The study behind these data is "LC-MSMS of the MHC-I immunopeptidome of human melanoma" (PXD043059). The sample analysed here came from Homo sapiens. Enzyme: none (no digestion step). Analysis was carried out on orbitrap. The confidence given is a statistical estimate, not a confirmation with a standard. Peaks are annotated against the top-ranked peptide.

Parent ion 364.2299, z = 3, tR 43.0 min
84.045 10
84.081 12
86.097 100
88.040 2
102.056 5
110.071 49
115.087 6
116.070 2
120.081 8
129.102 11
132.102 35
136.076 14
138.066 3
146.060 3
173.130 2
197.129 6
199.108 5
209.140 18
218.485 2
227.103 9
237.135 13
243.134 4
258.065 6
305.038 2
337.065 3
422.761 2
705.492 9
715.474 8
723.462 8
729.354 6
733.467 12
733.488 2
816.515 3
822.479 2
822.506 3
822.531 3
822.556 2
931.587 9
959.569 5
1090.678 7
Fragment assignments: 132.102 y1, 237.135 b2, 733.488 b6, 959.569 b8, 243.134 y2-H2O, 723.462 y6-H2O, 715.474 b6-H2O, 209.140 a2, 705.492 a6, 931.587 a8, 1090.678 precursor, 197.129 int. VP, 199.108 int. PE-CO, 227.103 int. PE, 84.045 immonium E-H2O, 84.081 immonium K-NH3, 86.097 immonium L/I, 102.056 immonium E, 110.071 immonium H
Proposed peptide: HVIRKVPEL
ID confidence: fairly high, 90%
Mods: none; Elemental formula: C50H87N15O12; Error: +1.8 ppm; Matched intensity: 76%; Bonds covered: 3 of 8; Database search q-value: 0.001; Protein match: AP-1 complex subunit gamma-1 (AP1G1, O43747); Position in protein: 163-171; Taxon: Homo sapiens; Neutral mass: 1089.668 Da